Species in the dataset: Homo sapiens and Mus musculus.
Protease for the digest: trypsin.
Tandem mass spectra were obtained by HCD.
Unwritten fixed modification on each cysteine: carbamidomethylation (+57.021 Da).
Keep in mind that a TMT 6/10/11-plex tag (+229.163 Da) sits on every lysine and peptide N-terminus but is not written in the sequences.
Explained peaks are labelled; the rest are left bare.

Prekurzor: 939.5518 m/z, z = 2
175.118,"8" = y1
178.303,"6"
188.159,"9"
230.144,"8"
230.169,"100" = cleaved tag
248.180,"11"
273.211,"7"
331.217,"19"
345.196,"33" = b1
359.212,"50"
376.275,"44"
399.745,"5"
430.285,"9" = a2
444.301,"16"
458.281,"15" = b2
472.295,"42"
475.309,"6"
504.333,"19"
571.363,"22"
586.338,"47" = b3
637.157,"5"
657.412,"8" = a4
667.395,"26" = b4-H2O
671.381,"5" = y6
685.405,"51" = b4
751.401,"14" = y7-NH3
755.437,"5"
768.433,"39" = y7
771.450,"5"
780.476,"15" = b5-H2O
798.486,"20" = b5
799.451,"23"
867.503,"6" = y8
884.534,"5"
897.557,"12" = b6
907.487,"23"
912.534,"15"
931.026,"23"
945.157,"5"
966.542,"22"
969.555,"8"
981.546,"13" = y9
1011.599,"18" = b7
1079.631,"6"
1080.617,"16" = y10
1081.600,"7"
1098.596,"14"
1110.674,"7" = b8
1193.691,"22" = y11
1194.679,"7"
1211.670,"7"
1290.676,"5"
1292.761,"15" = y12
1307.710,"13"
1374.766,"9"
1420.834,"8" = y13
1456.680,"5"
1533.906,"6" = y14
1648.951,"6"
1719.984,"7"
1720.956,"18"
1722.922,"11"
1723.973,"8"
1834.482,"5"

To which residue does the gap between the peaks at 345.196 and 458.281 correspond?
Observed difference: 113.085. Matching residue: leucine or isoleucine (L/I). Residue mass: 113.084.

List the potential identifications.
DIQVIVNVPPTVQAR
ID confidence: 99%